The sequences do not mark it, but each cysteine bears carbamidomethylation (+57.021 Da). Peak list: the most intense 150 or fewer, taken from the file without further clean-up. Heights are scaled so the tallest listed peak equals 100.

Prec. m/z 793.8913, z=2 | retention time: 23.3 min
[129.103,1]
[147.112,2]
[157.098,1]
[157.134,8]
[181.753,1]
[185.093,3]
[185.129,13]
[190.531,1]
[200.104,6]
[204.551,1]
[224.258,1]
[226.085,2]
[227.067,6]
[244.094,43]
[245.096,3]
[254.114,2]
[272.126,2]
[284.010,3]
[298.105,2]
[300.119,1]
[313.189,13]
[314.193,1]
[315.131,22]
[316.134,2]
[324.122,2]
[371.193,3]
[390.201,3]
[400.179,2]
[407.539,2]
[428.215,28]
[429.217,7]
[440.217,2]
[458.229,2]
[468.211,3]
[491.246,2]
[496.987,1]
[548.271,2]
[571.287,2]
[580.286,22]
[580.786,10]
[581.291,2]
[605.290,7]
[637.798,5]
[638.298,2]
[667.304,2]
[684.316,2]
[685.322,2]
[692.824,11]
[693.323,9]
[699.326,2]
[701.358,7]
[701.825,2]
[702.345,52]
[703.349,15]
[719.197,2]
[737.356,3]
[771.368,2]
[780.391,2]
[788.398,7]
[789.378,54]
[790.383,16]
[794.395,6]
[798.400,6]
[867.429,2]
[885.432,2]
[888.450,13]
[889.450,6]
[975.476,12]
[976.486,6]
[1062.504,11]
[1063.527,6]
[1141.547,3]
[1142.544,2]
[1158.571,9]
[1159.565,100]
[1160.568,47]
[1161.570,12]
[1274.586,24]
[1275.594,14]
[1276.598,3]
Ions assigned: y1 = 147.112, y4 = 390.201, y5 = 491.246, y6 = 548.271, y7 = 605.290, y8 = 702.345, y9 = 789.378, y10 = 888.450, y11 = 975.476, y12 = 1062.504, y13 = 1159.565, y13(2+) = 580.286, y14 = 1274.586, y14(2+) = 637.798, y15(2+) = 701.825, y16(2+) = 737.356, b2 = 185.129, b3 = 313.189, b4 = 428.215, b7 = 699.326, b8 = 798.400, b9 = 885.432, y1-18 = 129.103, y9-18 = 771.368, y13-18 = 1141.547, y13-18(2+) = 571.287, y15-18(2+) = 692.824, b8-18 = 780.391, b9-18 = 867.429, a2 = 157.134, PS-28 internal = 157.098, PS internal = 185.093, AQ internal = 200.104, QD internal = 244.094, PSS-18 internal = 254.114, PSS internal = 272.126, DPS internal = 300.119, AQD internal = 315.131, PSSV internal = 371.193, PSSVS internal = 458.229, QD internal M+1 = 245.096, b3 M+1 = 314.193, AQD internal M+1 = 316.134, b4 M+1 = 429.217, y13(2+) M+1 = 580.786, y13(2+) M+2 = 581.291, y14(2+) M+1 = 638.298, y15-18(2+) M+1 = 693.323, y8 M+1 = 703.349, y9 M+1 = 790.383, y10 M+1 = 889.450, y11 M+1 = 976.486, y13-18 M+1 = 1142.544, y13 M+1 = 1160.568, y13 M+2 = 1161.570, y14 M+1 = 1275.594, y14 M+2 = 1276.598
Peptide matches:
- IAQDPSSVSPGGTGGQ(deam)K - 99%
Calculated monoisotopic mass: 1585.7584 Da | Mass error: +6.1 ppm | Share of listed intensity explained: 90% | Source protein: Autophagy-related protein 9B (ATG9B, Q674R7) | Location: 803-819 | Species: Homo sapiens | Order not shown by the fragments: G14-Q16

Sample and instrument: The analysed material came from Homo sapiens. The protein sample was treated with trypsin for digestion. Fragmentation mode: HCD.